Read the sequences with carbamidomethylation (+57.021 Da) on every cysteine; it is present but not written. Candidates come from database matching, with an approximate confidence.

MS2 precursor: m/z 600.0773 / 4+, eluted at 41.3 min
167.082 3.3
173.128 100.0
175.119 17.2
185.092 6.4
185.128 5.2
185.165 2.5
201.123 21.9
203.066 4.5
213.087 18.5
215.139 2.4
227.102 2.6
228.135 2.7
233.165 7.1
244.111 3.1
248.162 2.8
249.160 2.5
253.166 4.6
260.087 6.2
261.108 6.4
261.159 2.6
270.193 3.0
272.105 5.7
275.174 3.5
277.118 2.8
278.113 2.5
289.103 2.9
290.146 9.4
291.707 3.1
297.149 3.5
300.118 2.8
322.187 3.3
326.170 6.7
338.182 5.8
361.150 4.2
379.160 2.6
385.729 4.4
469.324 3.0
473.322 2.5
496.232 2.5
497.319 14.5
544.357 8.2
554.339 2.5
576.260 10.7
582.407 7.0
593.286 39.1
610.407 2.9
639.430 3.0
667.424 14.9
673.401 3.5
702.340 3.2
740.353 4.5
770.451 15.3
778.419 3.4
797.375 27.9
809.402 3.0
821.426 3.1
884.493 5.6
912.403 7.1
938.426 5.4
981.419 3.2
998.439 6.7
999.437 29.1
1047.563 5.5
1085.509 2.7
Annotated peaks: 473.322 is y4; 544.357 is y5 +A; 673.401 is y6 +E; 770.451 is y7 +P; 385.729 is y7^2; 884.493 is y8 +N; 1047.563 is y9 +Y; 270.193 is b2 +LR; 497.319 is b4 +LN; 249.160 is b4^2; 610.407 is b5 +I; 667.424 is b6 +G; 253.166 is b2-17; 469.324 is a4; 582.407 is a5; 639.430 is a6
Proposed peptide: LRLNIGPSSSPDIYNPEAGRIK
Estimated confidence: 90%
Elemental formula: C105H173N31O33
Precursor error: -0.5 ppm
Cleavages seen: 10 of 21
Precursor neutral mass: 2396.280 Da
Order not fixed by the main ion series: L1-R2, L3-N4, P7-I13, G19-K22

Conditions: The proteins had been digested by trypsin. Tandem mass spectra were obtained by HCD.